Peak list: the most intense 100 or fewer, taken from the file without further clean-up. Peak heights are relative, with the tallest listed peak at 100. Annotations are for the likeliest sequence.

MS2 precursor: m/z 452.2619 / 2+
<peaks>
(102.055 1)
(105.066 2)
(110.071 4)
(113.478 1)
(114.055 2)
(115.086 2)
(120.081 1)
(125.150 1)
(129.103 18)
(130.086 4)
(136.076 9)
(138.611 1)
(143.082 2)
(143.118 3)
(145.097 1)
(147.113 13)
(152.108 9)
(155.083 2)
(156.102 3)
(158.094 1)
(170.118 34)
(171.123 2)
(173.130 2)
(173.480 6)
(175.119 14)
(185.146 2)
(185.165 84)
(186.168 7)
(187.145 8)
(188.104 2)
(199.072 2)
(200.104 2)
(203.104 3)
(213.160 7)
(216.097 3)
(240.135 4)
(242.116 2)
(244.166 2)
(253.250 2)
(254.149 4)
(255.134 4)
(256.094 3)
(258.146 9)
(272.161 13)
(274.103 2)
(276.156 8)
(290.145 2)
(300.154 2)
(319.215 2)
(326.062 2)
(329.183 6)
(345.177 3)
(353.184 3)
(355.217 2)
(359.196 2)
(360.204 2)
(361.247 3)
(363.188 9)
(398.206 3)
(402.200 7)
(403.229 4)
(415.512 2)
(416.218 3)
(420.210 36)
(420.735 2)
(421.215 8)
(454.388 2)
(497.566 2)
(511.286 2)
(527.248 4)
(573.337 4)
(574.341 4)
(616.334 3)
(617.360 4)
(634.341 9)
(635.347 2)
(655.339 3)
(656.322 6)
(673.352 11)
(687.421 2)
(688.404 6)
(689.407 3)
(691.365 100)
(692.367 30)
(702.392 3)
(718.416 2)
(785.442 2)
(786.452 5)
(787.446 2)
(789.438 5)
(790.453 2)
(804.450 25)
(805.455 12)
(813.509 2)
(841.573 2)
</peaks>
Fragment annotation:
ion	m/z
y1 +K	147.113
y2 +E	276.156
y3 +S	363.188
y4 +G	420.210
y5 +K(+86.04)	634.341
y6 +G	691.365
y7 +I	804.450
b2 +VI	213.160
y1-H2O	129.103
y1-NH3	130.086
y2-H2O	258.146
y3-H2O	345.177
y4-H2O	402.200
y5-H2O	616.334
y6-H2O	673.352
a2	185.165
GK(+86.04)-CO internal	244.166
GSE-H2O internal	256.094
GK(+86.04) internal	272.161
GSE internal	274.103
GK(+86.04)G internal	329.183
K(+86.04)GS internal	359.196
GK(+86.04)GS internal	416.218
immonium E	102.055
a2 13C	186.168
y4 13C	421.215
y5 13C	635.347
y6 13C	692.367
y7 13C	805.455
Rank 1: VIGK(+86.04)GSEK (fairly confident, 90%)
Mods: hydroxyisobutyrylation on K4
Theoretical neutral mass: 902.5073 Da
Mass error: +2.2 ppm
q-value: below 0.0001
Taxon: Mus musculus
Precursor neutral mass: 902.509 Da

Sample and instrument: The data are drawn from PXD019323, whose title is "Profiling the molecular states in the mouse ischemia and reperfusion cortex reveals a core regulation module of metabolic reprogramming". Sample: Mus musculus. Proteins were subjected to digestion with trypsin. The spectra come from Q Exactive Plus, and fragmentation was by HCD.